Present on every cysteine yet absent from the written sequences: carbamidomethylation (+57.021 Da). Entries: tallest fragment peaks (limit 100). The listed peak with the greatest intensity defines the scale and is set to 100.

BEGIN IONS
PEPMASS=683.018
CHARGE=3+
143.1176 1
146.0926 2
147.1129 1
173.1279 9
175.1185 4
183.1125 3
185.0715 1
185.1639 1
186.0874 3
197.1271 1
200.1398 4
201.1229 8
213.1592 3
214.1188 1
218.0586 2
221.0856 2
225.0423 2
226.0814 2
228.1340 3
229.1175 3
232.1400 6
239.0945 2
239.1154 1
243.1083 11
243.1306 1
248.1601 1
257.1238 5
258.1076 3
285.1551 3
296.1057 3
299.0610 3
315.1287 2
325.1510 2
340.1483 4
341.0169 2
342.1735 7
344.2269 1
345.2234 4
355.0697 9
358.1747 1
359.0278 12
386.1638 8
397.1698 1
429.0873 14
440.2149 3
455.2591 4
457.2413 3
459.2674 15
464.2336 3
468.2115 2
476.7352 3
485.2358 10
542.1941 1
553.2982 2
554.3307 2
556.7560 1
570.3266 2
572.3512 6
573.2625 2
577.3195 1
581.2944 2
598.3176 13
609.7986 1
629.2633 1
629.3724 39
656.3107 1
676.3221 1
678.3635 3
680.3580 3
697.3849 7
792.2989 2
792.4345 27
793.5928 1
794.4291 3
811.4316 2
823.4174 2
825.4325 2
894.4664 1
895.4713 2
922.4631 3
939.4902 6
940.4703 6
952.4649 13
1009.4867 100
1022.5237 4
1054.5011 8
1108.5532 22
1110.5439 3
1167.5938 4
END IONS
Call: AGQEVLVNQVGCYGINLGR
Probability: 0.99
PTMs: only the fixed ones
Formula: C87H143N27O28S
Calculated monoisotopic mass: 2046.0317 Da
Intensity explained: 72%
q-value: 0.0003
Source protein: 5'-nucleotidase (SAMN05444388_104103, A0A1M6V6T4)
Precursor neutral mass: 2046.032 Da
Peaks accounted for: 175.1185 is y1; 185.1639 is int VL-28; 186.0874 is int GQ; 200.1398 is int QV-28; 201.1229 is int EV-28; 213.1592 is int VL; 214.1188 is int VN; 218.0586 is int GC; 228.1340 is int QV; 229.1175 is int EV; 232.1400 is y2; 239.1154 is b3-18; 243.1083 is int NQ; 257.1238 is b3; 258.1076 is int QE; 285.1551 is int QVG; 315.1287 is int GQE; 342.1735 is int VNQ; 345.2234 is y3; 386.1638 is b4; 455.2591 is int LVNQ; 457.2413 is a5; 459.2674 is y4; 468.2115 is b5-17; 476.7352 is y8^2; 485.2358 is b5; 570.3266 is a6; 572.3512 is y5; 581.2944 is b6-17; 598.3176 is b6; 629.3724 is y6; 680.3580 is b7-17; 697.3849 is b7; 792.4345 is y7; 811.4316 is b8; 922.4631 is b9-17; 939.4902 is b9; 952.4649 is y8; 1009.4867 is y9; 1108.5532 is y10

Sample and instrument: The sample was prepared from Flavobacterium johnsoniae. Experimental condition: strain: CJ1827 (streptomycin-resistant derivative of ATCC 17061); material: cell lysate; medium: Casitone Yeast Extract (CYE); extract: anti-GFP co-immunoprecipitation after DSSO cross-linking. The proteins underwent trypsin digestion. Measured on Q Exactive Plus. Multiply charged fragments may be listed at their singly charged m/z, since the data were charge-deconvoluted.